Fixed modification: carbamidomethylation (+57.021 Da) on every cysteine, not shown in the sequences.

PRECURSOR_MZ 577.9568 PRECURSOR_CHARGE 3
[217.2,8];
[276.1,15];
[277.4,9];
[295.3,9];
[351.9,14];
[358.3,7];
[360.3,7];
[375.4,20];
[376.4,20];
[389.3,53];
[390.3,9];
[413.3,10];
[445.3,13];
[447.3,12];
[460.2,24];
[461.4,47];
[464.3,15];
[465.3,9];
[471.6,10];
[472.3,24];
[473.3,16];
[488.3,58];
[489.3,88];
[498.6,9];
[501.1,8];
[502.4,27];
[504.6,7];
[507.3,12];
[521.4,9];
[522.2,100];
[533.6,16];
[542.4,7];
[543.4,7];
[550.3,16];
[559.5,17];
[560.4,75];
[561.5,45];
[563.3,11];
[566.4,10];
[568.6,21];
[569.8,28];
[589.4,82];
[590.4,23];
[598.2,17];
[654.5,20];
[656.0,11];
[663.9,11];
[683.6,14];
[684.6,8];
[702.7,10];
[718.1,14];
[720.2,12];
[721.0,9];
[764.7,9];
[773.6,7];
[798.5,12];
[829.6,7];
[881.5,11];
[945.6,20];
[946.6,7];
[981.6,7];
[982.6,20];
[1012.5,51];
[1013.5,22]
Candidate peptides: {"EYEGVHDEAISLLTR": "99%"}
Formula: C75H118N20O27
Matched intensity: 26%
Bond coverage: 8 of 14
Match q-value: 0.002
Source protein: Phosphoserine aminotransferase (serC, Q1D2L9)
Location: 44-58
Stretches of unproven order: E1-E3, G4-H6, D7-E8, T14-R15
Identified fragments: 589.4 y5, 560.4 b5-H2O, 389.3 y3, 502.4 y4, 590.4 y5 isotope, 276.1 y2, 351.9 y6++, 656.0 y12++, 702.7 y6, 295.3 y5++, 390.3 y3 isotope, 773.6 y7, 358.3 b6++

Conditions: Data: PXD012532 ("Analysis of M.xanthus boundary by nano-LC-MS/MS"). Biological source: Myxococcus xanthus DK 1622. Sample details: strain: DK1622; material: colony cells from interaction zone; medium: CTT agar (1.5%); pairing: wild type with wild type (non-boundary); genotype: wild type. Digestion protease: trypsin. How were the spectra acquired? On LTQ Orbitrap Velos, using CID. Fragment tolerance: 0.5 m/z.